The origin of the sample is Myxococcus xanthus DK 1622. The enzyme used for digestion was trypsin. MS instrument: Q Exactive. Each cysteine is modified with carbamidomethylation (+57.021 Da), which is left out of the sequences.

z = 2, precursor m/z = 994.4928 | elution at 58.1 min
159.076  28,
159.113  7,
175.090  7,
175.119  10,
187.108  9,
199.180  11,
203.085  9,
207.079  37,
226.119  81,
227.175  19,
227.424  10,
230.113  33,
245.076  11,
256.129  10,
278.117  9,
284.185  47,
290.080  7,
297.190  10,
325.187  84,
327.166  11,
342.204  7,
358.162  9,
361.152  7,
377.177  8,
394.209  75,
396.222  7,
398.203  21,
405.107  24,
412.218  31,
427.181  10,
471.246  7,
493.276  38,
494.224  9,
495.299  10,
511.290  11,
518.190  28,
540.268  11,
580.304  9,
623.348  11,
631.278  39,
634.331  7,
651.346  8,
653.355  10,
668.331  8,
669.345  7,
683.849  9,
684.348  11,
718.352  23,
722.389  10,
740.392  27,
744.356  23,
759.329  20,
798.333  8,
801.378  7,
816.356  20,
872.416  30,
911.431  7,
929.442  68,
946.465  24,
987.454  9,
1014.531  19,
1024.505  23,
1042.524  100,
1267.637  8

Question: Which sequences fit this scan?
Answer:
1. IIDECIGAGLPQVSVSAAMG 0.99

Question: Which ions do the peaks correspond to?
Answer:
207.079 → y2
278.117 → y3
946.465 → y10
227.175 → b2
342.204 → b3
471.246 → b4
631.278 → b5
744.356 → b6
801.378 → b7
872.416 → b8
929.442 → b9
1042.524 → b10
1267.637 → b12
911.431 → b9-H2O
1024.505 → b10-H2O
199.180 → a2
1014.531 → a10
230.113 → int. SAA
325.187 → int. PQV
358.162 → int. IDE
361.152 → int. SAAM
396.222 → int. GLPQ
405.107 → int. DEC
412.218 → int. PQVS
511.290 → int. PQVSV
518.190 → int. IDEC

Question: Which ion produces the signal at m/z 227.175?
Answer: Identity of m/z 227.175: b2 - the first 2 residues (II), charge 1+.